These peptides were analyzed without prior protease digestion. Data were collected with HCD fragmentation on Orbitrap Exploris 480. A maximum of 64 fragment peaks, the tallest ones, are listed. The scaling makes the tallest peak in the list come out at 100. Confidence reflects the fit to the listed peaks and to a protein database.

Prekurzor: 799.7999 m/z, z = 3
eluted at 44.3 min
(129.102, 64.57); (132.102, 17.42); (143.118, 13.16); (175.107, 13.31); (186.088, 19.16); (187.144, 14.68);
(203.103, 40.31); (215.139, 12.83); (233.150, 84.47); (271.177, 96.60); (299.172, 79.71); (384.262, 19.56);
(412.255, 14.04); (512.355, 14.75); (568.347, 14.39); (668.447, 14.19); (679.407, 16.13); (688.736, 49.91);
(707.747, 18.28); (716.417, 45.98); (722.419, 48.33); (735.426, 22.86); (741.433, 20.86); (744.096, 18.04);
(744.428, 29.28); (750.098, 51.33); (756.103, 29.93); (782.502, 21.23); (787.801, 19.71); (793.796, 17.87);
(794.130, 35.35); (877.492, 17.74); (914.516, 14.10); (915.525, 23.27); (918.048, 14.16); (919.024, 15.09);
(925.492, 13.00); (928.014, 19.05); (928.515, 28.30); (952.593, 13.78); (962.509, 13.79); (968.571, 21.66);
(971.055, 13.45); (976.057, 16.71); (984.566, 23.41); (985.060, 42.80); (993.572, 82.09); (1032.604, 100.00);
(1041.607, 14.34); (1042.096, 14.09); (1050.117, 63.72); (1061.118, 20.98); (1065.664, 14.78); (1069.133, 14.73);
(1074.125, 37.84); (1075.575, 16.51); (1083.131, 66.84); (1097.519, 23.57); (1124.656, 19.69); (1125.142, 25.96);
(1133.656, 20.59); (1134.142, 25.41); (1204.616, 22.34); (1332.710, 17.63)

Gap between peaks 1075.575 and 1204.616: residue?
Peak-to-peak difference 129.041; matches glutamate (E), residue mass 129.043.

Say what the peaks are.
  132.102 y1 +I
  233.150 y2 +T
  1075.575 y9
  1204.616 y10 +E
  1332.710 y11 +K
  915.525 y16^2
  993.572 y18^2 +GV
  1050.117 y19^2 +I
  186.088 b3 +AGG
  299.172 b4 +I
  412.255 b5 +I
  568.347 b7 +GV
  952.593 b11
  918.048 b18^2
  968.571 b19^2 +T
  1032.604 b20^2 +Q
  1083.131 b21^2 +T
  1133.656 b22^2 +T
  215.139 y2-H2O
  984.566 y18-H2O^2
  985.060 y18-NH3^2
  1041.607 y19-NH3^2
  679.407 b8-NH3
  1074.125 b21-H2O^2
  1125.142 b22-NH3^2
  271.177 a4
  384.262 a5
  793.796 precursor-H2O^3
  794.130 precursor-NH3^3
  175.107 internal TT-CO
  203.103 internal TT

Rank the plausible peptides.
1. AGGIIGVKGAKIKELRENTQTTI (confidence 99%)

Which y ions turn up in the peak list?
y1, y2, y9, y10, y11, y16, y18 and y19.

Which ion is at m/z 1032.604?
The peak at m/z 1032.604 is assigned to b20^2, which represents the first 20 residues (AGGIIGVKGAKIKELRENTQ), charge 2+.

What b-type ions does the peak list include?
b3, b4, b5, b7, b11, b18, b19, b20, b21 and b22.